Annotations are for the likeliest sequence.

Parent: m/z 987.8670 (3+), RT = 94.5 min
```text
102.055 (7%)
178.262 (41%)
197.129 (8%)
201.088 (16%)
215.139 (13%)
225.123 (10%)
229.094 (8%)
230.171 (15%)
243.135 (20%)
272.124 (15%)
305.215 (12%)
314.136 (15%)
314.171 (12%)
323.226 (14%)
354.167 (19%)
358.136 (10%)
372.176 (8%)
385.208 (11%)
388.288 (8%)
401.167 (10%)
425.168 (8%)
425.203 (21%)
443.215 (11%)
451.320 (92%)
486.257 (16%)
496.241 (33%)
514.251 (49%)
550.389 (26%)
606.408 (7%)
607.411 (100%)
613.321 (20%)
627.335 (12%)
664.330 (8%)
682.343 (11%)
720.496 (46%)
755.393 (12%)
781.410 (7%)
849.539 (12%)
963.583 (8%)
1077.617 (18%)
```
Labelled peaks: 451.320 [y1 +K(+304.21)], 550.389 [y2 +V], 607.411 [y3 +G], 720.496 [y4 +I], 849.539 [y5 +E], 963.583 [y6 +N], 1077.617 [y7 +N], 243.135 [b2 +EL], 372.176 [b3 +E], 443.215 [b4 +A], 514.251 [b5 +A], 627.335 [b6 +I], 755.393 [b7 +Q], 225.123 [b2-H2O], 354.167 [b3-H2O], 425.203 [b4-H2O], 496.241 [b5-H2O], 102.055 [a1], 215.139 [a2], 486.257 [a5], 201.088 [int EA], 229.094 [int NN], 272.124 [int EAA], 314.136 [int PDT], 314.171 [int LEA], 358.136 [int NNE], 385.208 [int LEAA], 401.167 [int PDTS], 613.321 [int PDTSLV], 305.215 [intact tag]
Candidate: ELEAAIQPDTSLVSVMTVNNEIGVK(+304.21)
Confidence: secure
Modified residues: a TMTpro tag on K25
Mass error: +3.1 ppm
Bond coverage: 13 of 24
Source protein: Cysteine desulfurase (Nfs1, Q9Z1J3)
Location: 190-214
Measured neutral mass: 2960.579 Da
Order not fixed by the main ion series: E1-L2, P8-V18

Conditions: Taxonomy: Mus musculus. Experimental condition: material: heart. Protein digestion was performed with trypsin. Instrument: Orbitrap Fusion Lumos (fragmentation by HCD).